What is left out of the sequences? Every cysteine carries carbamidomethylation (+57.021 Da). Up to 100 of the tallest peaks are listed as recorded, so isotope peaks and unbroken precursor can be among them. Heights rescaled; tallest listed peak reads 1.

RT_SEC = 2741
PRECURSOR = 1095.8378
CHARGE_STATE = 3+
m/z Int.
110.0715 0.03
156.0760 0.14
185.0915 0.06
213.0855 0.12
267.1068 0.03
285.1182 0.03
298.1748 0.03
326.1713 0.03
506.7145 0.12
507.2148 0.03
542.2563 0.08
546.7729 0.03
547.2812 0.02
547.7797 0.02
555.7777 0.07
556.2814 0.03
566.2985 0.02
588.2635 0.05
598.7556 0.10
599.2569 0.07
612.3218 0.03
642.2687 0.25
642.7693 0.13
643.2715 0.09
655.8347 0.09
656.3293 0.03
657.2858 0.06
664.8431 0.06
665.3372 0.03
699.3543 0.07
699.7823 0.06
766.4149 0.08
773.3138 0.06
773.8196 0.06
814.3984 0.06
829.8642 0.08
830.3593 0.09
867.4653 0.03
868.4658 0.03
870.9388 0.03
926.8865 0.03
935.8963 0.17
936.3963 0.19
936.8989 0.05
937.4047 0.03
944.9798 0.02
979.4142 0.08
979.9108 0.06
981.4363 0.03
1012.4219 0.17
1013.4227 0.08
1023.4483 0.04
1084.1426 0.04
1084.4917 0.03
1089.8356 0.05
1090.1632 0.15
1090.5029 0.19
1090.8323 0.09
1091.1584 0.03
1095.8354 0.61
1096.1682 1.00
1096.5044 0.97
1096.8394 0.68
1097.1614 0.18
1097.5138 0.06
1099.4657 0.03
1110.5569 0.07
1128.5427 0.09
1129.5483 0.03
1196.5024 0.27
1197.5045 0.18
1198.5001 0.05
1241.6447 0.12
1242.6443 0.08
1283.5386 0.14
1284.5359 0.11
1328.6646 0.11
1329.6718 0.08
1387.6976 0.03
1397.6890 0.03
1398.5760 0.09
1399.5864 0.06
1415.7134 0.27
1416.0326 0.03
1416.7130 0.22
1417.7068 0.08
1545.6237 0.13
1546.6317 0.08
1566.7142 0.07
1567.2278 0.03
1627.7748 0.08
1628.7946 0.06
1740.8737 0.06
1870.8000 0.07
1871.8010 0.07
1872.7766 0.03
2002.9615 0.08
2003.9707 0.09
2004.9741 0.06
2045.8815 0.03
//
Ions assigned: 156.0760 y1 +H, 285.1182 y2 +E, 542.2563 y4 +KE, 657.2858 y5 +D, 1012.4219 y8 +PEE, 506.7145 y8^2+, 1099.4657 y9 +S, 1196.5024 y10 +P, 598.7556 y10^2+, 1283.5386 y11 +S, 642.2687 y11^2+, 1398.5760 y12 +D, 699.7823 y12^2+, 1545.6237 y13 +F, 773.3138 y13^2+, 829.8642 y14^2+ +I, 1870.8000 y16 +PD, 935.8963 y16^2+, 979.4142 y17^2+ +S, 566.2985 b5, 766.4149 b7 +SL, 867.4653 b8 +T, 1128.5427 b11 +SSS, 1241.6447 b12 +L, 1328.6646 b13 +S, 664.8431 b13^2+, 1415.7134 b14 +S, 1627.7748 b16 +PD, 814.3984 b16^2+, 1740.8737 b17 +I, 870.9388 b17^2+, 2002.9615 b19 +FD, 267.1068 y2-H2O, 926.8865 y16-H2O^2+, 1110.5569 b11-H2O, 555.7777 b11-H2O^2+, 612.3218 b12-H2O^2+, 655.8347 b13-H2O^2+, 1397.6890 b14-H2O, 699.3543 b14-H2O^2+, 1089.8356 prec-H2O^3+, 1090.1632 prec-NH3^3+, 1095.8354 prec^3+, 185.0915 internal PS, 213.0855 internal PD, 326.1713 internal PDI, 588.2635 internal PDIFD, 110.0715 imm. H, 507.2148 y8^2+ iso1, 556.2814 b11-H2O^2+ iso1, 599.2569 y10^2+ iso1, 642.7693 y11^2+ iso1, 643.2715 y11^2+ iso2, 773.8196 y13^2+ iso1, 830.3593 y14^2+ iso1, 868.4658 b8 iso1, 936.3963 y16^2+ iso1, 936.8989 y16^2+ iso2, 937.4047 y16^2+ iso3, 979.9108 y17^2+ iso1, 1013.4227 y8 iso1, 1090.5029 prec-NH3^3+ iso1, 1090.8323 prec-NH3^3+ iso2, 1091.1584 prec-NH3^3+ iso3, 1096.1682 prec^3+ iso1, 1096.5044 prec^3+ iso2, 1096.8394 prec^3+ iso3, 1129.5483 b11 iso1, 1197.5045 y10 iso1, 1198.5001 y10 iso2, 1242.6443 b12 iso1, 1284.5359 y11 iso1, 1329.6718 b13 iso1, 1399.5864 y12 iso1, 1416.7130 b14 iso1, 1417.7068 b14 iso2, 1546.6317 y13 iso1, 1871.8010 y16 iso1, 2003.9707 b19 iso1, 2004.9741 b19 iso2
Best hit: RPPSQSLTSSSLSSPDIFDSPSPEEDKEEH, 0.99
PTMs: none | Elemental formula: C138H213N37O56 | Monoisotopic mass: 3284.4957 Da | Intensity explained: 92% | Protein match: SH3 domain-containing kinase-binding protein 1 (SH3KBP1, Q96B97) | Residues the ladder does not order: R1-Q5, S6-L7, P15-D16, P23-E25, K27-E28

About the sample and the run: Source organism: Homo sapiens. For these spectra the fragmentation method was HCD.